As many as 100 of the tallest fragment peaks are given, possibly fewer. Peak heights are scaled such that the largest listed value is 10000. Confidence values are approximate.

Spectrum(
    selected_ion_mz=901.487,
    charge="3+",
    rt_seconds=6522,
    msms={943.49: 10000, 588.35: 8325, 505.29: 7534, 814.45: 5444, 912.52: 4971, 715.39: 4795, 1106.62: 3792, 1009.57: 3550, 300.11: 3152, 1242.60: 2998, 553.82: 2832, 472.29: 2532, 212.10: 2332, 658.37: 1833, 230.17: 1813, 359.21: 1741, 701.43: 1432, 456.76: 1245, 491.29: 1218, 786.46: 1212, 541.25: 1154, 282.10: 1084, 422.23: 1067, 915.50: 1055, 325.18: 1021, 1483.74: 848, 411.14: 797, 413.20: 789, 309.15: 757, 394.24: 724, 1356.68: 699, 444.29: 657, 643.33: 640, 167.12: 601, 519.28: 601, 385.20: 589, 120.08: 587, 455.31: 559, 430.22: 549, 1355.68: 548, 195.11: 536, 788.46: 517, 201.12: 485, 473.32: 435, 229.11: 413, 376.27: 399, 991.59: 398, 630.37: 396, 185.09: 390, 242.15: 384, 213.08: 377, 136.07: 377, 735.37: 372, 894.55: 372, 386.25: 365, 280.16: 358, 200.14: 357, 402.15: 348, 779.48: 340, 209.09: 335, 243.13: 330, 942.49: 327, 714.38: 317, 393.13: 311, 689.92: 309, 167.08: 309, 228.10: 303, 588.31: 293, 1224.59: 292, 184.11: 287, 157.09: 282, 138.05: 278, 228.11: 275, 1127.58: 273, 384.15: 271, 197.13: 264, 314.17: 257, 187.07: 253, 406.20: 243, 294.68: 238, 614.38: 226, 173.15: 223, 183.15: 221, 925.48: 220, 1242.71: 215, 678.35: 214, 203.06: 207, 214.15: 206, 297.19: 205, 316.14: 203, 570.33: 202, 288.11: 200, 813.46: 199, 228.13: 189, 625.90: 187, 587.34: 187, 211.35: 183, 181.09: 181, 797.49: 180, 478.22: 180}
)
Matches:
  (tmt)-EIWGVEPSDLQIPPPNLPK(tmt)D (very strong)
PTMs: a TMT 6/10/11-plex tag on the N-terminus and a TMT 6/10/11-plex tag on K19 | Chemical formula: C119[13C]8H198N26[15N]2O36 | Calculated mass: 2701.4733 Da | Intensity explained: 86% | Bond coverage: 16 of 19 | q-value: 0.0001 | Source protein: Glycogen phosphorylase, brain form (Pygb, Q8CI94) | Residues: 824-843 | Protein's organism: Mus musculus | Measured neutral mass: 2701.439 Da | Stretches of unproven order: P7-S8, P15-N16, K19-D20
Identified fragments: 157.09 -> GV internal; 167.08 -> PS-H2O internal; 167.12 -> PP-CO internal; 184.11 -> PN-CO internal; 185.09 -> PS internal; 195.11 -> PP internal; 200.14 -> NL-CO internal; 201.12 -> VE-CO internal; 203.06 -> SD internal; 212.10 -> PN internal; 214.15 -> LQ-CO internal; 228.13 -> NL internal; 229.11 -> VE internal; 230.17 -> cleaved tag; 242.15 -> LQ internal; 282.10 -> PSD-H2O internal; 294.68 -> y3++; 300.11 -> PSD internal; 309.15 -> PPN internal; 316.14 -> SDL internal; 325.18 -> PNL internal; 359.21 -> b1; 406.20 -> PPPN internal; 413.20 -> VEPS internal; 422.23 -> PPNL internal; 444.29 -> a2; 455.31 -> PK(tmt) internal; 456.76 -> y6++; 472.29 -> b2; 491.29 -> y2; 505.29 -> y7++; 519.28 -> PPPNL internal; 541.25 -> PSDLQ internal; 553.82 -> y8++; 570.33 -> y3-H2O; 588.35 -> y3; 630.37 -> a3; 658.37 -> b3; 701.43 -> y4; 715.39 -> b4; 779.48 -> PNLPK(tmt) internal; 786.46 -> a5; 814.45 -> b5; 912.52 -> y6; 915.50 -> a6; 925.48 -> b6-H2O; 943.49 -> b6; 1009.57 -> y7; 1106.62 -> y8; 1127.58 -> b8; 1224.59 -> b9-H2O; 1242.60 -> b9; 1355.68 -> b10; 1356.68 -> b10 13C; 1483.74 -> b11

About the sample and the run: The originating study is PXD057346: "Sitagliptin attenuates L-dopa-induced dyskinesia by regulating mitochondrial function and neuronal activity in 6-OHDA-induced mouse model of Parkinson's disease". Species: Mus musculus. Experimental condition: run type: fraction series; material: striatum; mixed conditions: vehicle + L-dopa and sitagliptin + L-dopa; fraction: fraction 01. Proteolytic enzyme: trypsin. Peptides were fragmented with HCD and the spectra were recorded on Orbitrap Exploris 240.